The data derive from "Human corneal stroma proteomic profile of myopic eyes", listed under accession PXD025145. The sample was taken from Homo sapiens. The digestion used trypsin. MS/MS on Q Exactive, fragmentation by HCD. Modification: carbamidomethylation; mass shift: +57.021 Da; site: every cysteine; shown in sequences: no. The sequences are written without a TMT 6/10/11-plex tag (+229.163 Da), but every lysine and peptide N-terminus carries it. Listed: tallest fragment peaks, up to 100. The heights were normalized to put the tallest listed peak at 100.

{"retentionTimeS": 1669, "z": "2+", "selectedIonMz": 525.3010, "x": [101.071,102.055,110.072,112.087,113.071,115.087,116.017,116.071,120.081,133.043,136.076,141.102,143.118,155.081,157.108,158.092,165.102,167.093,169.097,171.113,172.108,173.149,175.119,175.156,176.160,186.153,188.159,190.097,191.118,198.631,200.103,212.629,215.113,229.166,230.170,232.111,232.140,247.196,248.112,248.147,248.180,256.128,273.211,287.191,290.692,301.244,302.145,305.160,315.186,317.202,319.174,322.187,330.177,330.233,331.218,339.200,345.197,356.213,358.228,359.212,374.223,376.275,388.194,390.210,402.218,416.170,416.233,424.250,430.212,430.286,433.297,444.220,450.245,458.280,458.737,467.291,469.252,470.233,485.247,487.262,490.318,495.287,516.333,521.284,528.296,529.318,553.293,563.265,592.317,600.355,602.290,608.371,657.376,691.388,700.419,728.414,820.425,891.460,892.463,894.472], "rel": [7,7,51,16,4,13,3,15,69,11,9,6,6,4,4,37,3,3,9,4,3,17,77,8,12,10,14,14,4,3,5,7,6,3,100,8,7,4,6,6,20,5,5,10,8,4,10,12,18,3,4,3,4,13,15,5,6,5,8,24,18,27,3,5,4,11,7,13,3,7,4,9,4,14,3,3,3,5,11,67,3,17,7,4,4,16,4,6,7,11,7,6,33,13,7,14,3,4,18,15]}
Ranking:
  EVAAGAFR (98%)
Chemical formula: C44[13C]4H77N12[15N]O13
Calculated monoisotopic mass: 1048.5868 Da
Cleavages seen: 7 of 7
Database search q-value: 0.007
Observed mass: 1048.587 Da
Order not shown by the fragments: none
Peak identities: {"immonium E": 102.055, "immonium R-NH3": 112.087, "immonium F": 120.081, "y1-H2O": 157.108, "y1-NH3": 158.092, "y1": 175.119, "internal AAG": 200.103, "cleaved tag": 230.170, "y2-NH3": 305.160, "y2": 322.187, "a1": 331.218, "b1": 359.212, "a2": 430.286, "y4": 450.245, "b2": 458.280, "y5": 521.284, "b3": 529.318, "y6": 592.317, "b4": 600.355, "b5": 657.376, "y7": 691.388, "a6": 700.419, "b6": 728.414}